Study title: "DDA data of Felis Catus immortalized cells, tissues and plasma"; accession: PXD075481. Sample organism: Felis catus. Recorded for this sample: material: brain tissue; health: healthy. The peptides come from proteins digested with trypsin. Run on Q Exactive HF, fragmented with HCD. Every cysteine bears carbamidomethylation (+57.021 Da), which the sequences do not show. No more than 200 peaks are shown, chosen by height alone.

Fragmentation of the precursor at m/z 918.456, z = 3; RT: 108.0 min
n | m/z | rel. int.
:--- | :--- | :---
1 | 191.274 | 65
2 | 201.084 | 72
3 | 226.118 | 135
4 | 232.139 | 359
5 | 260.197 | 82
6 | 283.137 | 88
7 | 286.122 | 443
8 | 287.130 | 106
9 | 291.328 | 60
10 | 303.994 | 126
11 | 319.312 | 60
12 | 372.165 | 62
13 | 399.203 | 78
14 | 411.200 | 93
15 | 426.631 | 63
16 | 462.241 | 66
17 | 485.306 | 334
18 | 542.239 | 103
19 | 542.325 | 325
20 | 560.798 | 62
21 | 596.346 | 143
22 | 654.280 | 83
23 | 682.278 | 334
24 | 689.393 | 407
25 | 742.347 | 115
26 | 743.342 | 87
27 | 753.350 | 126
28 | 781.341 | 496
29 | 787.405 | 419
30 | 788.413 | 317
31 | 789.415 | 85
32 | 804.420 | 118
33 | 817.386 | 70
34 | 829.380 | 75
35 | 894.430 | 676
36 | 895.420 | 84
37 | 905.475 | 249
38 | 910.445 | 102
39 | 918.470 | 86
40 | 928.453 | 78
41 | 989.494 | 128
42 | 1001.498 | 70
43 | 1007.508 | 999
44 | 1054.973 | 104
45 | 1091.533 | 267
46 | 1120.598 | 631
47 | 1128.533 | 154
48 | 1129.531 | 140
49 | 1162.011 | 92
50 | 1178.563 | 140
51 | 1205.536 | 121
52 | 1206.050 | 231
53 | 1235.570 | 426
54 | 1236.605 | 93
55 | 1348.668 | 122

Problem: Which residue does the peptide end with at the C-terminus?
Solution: Residue: lysine (K).

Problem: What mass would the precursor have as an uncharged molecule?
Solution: 2752.346 Da, i.e. (m/z − 1.00728) × 3.

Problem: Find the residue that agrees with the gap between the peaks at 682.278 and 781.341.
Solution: For a gap of 99.063, the match is valine (V), with residue mass 99.068.

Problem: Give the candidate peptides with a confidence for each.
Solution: TGEGEHAVLLLPGMLGSGETDFGPQIK, probability 99%

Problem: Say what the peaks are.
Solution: 1007.508: b10 | 894.430: b9 | 1120.598: b11 | 781.341: b8 | 286.122: int(PGM) | 1235.570: y12 | 787.405: y7-17 | 689.393: y6 | 682.278: b7 | 485.306: y4 | 542.325: y5 | 788.413: y7-17 isotope | 1091.533: y10 | 905.475: y8 | 1178.563: y11 | 226.118: int(PQ) | 989.494: b10-18 | 753.350: a8 | 1348.668: y13 | 804.420: y7 | 283.137: int(GPQ) | 789.415: y7-17 2nd isotope | 654.280: a7 | 260.197: y2 | 399.203: int(LPGM) | 817.386: y16^2 | 560.798: b11^2